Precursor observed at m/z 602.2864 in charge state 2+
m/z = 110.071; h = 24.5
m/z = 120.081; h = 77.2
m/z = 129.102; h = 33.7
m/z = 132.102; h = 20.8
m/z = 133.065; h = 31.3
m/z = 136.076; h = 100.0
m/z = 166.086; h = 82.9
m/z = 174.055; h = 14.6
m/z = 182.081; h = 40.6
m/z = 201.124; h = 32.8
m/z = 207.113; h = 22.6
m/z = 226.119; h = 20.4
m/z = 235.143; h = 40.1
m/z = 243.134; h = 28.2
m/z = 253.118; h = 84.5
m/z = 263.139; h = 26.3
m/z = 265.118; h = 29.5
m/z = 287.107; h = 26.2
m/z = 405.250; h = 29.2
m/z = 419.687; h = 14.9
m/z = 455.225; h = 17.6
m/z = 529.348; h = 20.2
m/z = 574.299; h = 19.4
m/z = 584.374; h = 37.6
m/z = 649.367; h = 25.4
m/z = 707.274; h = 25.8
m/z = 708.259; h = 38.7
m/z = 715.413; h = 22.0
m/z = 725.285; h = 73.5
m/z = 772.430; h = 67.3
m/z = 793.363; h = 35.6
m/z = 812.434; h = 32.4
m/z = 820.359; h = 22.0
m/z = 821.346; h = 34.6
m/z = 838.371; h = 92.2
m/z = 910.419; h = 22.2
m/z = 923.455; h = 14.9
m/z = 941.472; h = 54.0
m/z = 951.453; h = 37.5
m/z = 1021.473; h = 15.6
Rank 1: QHDSQELLSF [90%]
Calculated mass: 1202.5568 Da; Share of listed intensity explained: 46%; Cleavages seen: 4 of 9; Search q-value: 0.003; Source protein: Ubiquitin carboxyl-terminal hydrolase 11 (USP11, P51784); Location: 398-407; Observed mass: 1202.558 Da
Assignments:
y1 +F 166.086
y2 +S 253.118
b6 725.285
b7 +L 838.371
b7^2 419.687
b8 +L 951.453
b6-H2O 707.274
b6-NH3 708.259
b7-H2O 820.359
b7-NH3 821.346
a8 923.455
LS internal 201.124
EL internal 243.134
Imm-H 110.071
Imm-F 120.081

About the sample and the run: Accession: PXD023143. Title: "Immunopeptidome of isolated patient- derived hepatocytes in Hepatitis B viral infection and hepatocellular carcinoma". The sample is from Homo sapiens. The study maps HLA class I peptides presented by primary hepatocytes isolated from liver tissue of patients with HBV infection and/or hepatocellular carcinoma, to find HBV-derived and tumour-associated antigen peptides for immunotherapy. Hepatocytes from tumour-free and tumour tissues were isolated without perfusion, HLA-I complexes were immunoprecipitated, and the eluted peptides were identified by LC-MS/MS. Conditions of this sample: extract: HLA-I bound peptides (immunoprecipitation). Was there a digestion step? No, the peptides were measured without protease treatment. Fragmentation by HCD; spectra measured on Orbitrap Fusion Lumos.